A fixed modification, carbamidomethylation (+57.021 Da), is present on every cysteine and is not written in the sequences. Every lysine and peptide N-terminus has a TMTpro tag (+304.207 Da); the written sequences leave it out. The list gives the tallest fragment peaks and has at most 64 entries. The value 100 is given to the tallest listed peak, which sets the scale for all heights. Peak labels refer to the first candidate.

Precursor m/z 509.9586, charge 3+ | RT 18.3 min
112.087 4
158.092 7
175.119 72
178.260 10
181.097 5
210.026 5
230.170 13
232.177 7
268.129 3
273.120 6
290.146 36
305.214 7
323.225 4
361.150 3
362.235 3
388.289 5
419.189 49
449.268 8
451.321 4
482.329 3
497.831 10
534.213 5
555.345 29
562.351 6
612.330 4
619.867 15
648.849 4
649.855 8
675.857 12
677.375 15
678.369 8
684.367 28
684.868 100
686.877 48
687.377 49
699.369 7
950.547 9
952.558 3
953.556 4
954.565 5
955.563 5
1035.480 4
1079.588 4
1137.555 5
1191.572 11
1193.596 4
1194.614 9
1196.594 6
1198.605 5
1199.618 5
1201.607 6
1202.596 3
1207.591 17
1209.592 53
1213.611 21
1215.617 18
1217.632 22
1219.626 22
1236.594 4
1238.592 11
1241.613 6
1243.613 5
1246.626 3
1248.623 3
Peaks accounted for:
  175.119 y1 +R
  290.146 y2 +D
  419.189 y3 +E
  534.213 y4 +D
  362.235 b1 +G
  449.268 b2 +S
  562.351 b3 +L
  497.831 b4 2+ +K
  555.345 b5 2+ +D
  619.867 b6 2+ +E
  677.375 b7 2+ +D
  158.092 y1-NH3
  273.120 y2-NH3
  112.087 imm R-NH3
  305.214 intact tag
Ranking: {"GSLKDEDR": "very strong"}
Calculated mass: 1526.8550 Da
Precursor mass error: -0.7 ppm
Share of listed intensity explained: 31%
Cleavages seen: 7 of 7
From protein: NADH dehydrogenase [ubiquinone] flavoprotein 1, mitochondrial (Ndufv1, Q91YT0)
Organism: Mus musculus
Neutral mass: 1526.854 Da
Peptide ends: one end was not made by the enzyme
Residues whose order the peaks leave open: none

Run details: Sample species: Mus musculus. Conditions of this sample: material: heart. The protease used was trypsin. Note that the data were acquired on Orbitrap Fusion Lumos with HCD fragmentation.